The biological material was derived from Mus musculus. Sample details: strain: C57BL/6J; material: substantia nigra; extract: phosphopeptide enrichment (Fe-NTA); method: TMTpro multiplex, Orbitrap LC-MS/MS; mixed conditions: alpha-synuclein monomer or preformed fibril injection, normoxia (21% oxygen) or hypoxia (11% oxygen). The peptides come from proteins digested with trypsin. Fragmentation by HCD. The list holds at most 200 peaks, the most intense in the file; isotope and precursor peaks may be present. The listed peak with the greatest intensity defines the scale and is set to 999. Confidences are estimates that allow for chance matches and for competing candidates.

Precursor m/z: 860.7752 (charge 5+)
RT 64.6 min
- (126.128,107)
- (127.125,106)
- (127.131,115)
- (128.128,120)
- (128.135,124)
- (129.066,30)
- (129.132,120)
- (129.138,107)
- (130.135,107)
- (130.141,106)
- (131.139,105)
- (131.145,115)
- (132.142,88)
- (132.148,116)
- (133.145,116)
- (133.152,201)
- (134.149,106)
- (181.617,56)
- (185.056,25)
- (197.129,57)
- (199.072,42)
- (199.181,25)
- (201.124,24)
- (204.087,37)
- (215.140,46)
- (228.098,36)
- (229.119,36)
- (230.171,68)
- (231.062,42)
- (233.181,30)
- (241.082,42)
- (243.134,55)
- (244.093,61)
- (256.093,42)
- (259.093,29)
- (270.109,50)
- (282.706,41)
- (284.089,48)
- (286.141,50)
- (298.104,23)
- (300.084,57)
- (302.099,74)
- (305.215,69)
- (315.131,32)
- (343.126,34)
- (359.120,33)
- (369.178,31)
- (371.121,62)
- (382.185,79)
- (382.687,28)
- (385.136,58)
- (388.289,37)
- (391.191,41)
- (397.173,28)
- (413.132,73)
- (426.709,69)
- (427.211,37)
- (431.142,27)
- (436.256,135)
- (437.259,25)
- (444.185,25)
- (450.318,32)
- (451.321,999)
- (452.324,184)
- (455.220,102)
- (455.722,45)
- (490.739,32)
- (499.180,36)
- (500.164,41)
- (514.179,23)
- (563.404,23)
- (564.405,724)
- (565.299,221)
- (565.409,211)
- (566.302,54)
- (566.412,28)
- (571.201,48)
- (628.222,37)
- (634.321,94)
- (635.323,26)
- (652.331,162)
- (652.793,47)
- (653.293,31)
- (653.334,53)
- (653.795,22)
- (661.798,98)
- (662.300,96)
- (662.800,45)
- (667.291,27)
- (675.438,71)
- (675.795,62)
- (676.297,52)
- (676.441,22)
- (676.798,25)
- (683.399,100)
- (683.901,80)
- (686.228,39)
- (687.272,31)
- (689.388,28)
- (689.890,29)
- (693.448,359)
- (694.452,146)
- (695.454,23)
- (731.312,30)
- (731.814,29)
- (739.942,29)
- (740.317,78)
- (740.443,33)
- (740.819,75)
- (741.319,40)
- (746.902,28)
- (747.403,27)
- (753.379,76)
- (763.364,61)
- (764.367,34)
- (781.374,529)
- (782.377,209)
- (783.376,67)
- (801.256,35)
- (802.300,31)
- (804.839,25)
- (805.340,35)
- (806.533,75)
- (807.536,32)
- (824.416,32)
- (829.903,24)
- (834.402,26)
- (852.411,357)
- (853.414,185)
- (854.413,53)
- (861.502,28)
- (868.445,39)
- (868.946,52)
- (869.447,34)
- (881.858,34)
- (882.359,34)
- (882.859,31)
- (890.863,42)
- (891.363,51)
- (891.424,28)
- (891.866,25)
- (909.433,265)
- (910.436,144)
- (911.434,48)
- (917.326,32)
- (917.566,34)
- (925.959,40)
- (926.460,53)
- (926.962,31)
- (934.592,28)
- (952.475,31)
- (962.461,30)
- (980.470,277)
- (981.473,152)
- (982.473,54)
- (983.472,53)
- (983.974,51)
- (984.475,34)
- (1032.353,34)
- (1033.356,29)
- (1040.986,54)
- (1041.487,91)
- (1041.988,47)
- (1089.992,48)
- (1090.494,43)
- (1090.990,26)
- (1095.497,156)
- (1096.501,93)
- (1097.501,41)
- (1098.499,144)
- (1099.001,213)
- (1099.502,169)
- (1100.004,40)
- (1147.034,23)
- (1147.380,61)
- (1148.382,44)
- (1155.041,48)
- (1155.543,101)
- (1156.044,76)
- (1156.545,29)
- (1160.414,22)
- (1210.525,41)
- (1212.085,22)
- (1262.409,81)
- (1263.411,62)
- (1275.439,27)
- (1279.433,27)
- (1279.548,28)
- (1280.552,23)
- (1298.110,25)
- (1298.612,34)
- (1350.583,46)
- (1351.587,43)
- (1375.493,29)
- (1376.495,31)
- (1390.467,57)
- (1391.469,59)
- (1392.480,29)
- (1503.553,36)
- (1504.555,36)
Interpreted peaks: [(451.321, "y1+ +K[TMTpro]"), (564.405, "y2+ +L"), (282.706, "y2++"), (693.448, "y3+ +E"), (806.533, "y4+ +L"), (934.592, "y5+ +Q"), (689.388, "y9++"), (746.902, "y10++ +D"), (868.445, "y12++ +NE"), (925.959, "y13++ +D"), (1040.986, "y15++ +DD"), (1098.499, "y16++ +D"), (1155.041, "y17++ +L"), (436.256, "b1+ +[TMTpro]-M"), (565.299, "b2+ +E"), (652.331, "b3+ +S"), (781.374, "b4+ +E"), (852.411, "b5+ +A"), (909.433, "b6+ +G"), (980.470, "b7+ +A"), (1095.497, "b8+ +D"), (1210.525, "b9+ +D"), (675.438, "y3-H2O+"), (917.566, "y5-NH3+"), (1089.992, "y16-NH3++"), (634.321, "b3-H2O+"), (763.364, "b4-H2O+"), (834.402, "b5-H2O+"), (891.424, "b6-H2O+"), (962.461, "b7-H2O+"), (1279.548, "b10-H3PO4+"), (1350.583, "b11-H3PO4+"), (753.379, "a4+"), (824.416, "a5+"), (952.475, "a7+"), (129.066, "internal AG"), (201.124, "internal DL-CO"), (215.140, "internal LE-CO"), (229.119, "internal DL"), (231.062, "internal DD"), (241.082, "internal EE-H2O"), (243.134, "internal LE"), (244.093, "internal NE"), (259.093, "internal EE"), (286.141, "internal GDL"), (302.099, "internal ADD"), (315.131, "internal AGAD"), (359.120, "internal DNE"), (431.142, "internal EEGD"), (444.185, "internal DRGD"), (305.215, "whole tag"), (126.128, "tag reporter"), (127.125, "tag reporter"), (127.131, "tag reporter"), (128.128, "tag reporter"), (128.135, "tag reporter"), (129.132, "tag reporter"), (129.138, "tag reporter"), (130.135, "tag reporter"), (130.141, "tag reporter"), (131.139, "tag reporter"), (131.145, "tag reporter"), (132.142, "tag reporter"), (132.148, "tag reporter"), (133.145, "tag reporter"), (133.152, "tag reporter"), (134.149, "tag reporter"), (437.259, "b1+ isotope"), (452.324, "y1+ isotope"), (565.409, "y2+ isotope"), (566.302, "b2+ isotope"), (566.412, "y2+ 2nd isotope"), (635.323, "b3-H2O+ isotope"), (653.334, "b3+ isotope"), (676.441, "y3-H2O+ isotope"), (689.890, "y9++ isotope"), (694.452, "y3+ isotope"), (695.454, "y3+ 2nd isotope"), (747.403, "y10++ isotope"), (764.367, "b4-H2O+ isotope"), (782.377, "b4+ isotope"), (783.376, "b4+ 2nd isotope"), (807.536, "y4+ isotope"), (853.414, "b5+ isotope"), (854.413, "b5+ 2nd isotope"), (868.946, "y12++ isotope"), (869.447, "y12++ 2nd isotope"), (910.436, "b6+ isotope"), (911.434, "b6+ 2nd isotope"), (926.460, "y13++ isotope"), (926.962, "y13++ 2nd isotope"), (981.473, "b7+ isotope"), (982.473, "b7+ 2nd isotope"), (983.472, "b7+ 3rd isotope"), (1041.487, "y15++ isotope"), (1041.988, "y15++ 2nd isotope"), (1090.494, "y16-NH3++ isotope"), (1090.990, "y16-NH3++ 2nd isotope"), (1096.501, "b8+ isotope"), (1097.501, "b8+ 2nd isotope"), (1099.001, "y16++ isotope"), (1099.502, "y16++ 2nd isotope"), (1100.004, "y16++ 3rd isotope"), (1155.543, "y17++ isotope"), (1156.044, "y17++ 2nd isotope"), (1156.545, "y17++ 3rd isotope"), (1280.552, "b10-H3PO4+ isotope"), (1351.587, "b11-H3PO4+ isotope")]
Match: [TMTpro]-MESEAGADDS[Phospho]AEEGDLLDDDDNEDRGDDQLELK[TMTpro]
Assignment confidence: very strong
Formula: C157[13C]14H270N41[15N]4O79PS | Share of listed intensity explained: 74% | Backbone bonds with an ion: 21 of 32 | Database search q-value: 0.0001 | Protein match: Heterogeneous nuclear ribonucleoproteins C1/C2 (Hnrnpc, Q9Z204) | Protein's organism: Mus musculus | Observed mass: 4298.840 Da | Residues the ladder does not order: S10-L16, N22-E23, R25-D28